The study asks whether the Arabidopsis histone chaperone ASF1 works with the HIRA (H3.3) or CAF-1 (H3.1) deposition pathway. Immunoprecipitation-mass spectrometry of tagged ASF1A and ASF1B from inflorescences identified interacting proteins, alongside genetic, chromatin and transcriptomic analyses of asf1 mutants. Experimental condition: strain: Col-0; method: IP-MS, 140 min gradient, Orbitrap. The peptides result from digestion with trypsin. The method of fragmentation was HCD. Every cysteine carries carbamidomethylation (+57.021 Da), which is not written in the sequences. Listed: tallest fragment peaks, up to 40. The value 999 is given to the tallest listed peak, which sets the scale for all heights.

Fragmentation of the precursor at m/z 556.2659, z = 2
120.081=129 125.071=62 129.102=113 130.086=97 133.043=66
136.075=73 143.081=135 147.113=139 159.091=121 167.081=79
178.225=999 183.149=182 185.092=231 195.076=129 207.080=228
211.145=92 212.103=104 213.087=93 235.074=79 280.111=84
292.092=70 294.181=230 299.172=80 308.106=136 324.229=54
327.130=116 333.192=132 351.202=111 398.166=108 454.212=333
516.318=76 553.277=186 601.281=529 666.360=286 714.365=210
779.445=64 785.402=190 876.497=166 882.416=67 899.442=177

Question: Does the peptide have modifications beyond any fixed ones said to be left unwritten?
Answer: No reportable modification.

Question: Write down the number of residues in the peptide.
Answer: Number of residues: 9.

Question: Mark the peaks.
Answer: 120.081 imm(F); 129.102 y_1-H2O; 130.086 y_1-NH3; 133.043 imm(C(cam)); 147.113 y_1; 185.092 a_2; 195.076 b_2-H2O; 212.103 int(PN); 213.087 b_2; 280.111 int(FC-CO); 294.181 y_2; 299.172 int(NAI); 308.106 int(FC); 327.130 b_3; 398.166 b_4; 454.212 y_3; 601.281 y_4; 714.365 y_5; 785.402 y_6; 882.416 y_7-NH3; 899.442 y_7

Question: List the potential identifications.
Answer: DPNAIFCFK - very high
Likely co-fragmented peptide: M[Oxidation]SPILGYWK, charge 2, m/z 555.79; its peaks: 235.074 b_2; 333.192 y_2; 553.277 y_4; 666.360 y_5; 779.445 y_6; 876.497 y_7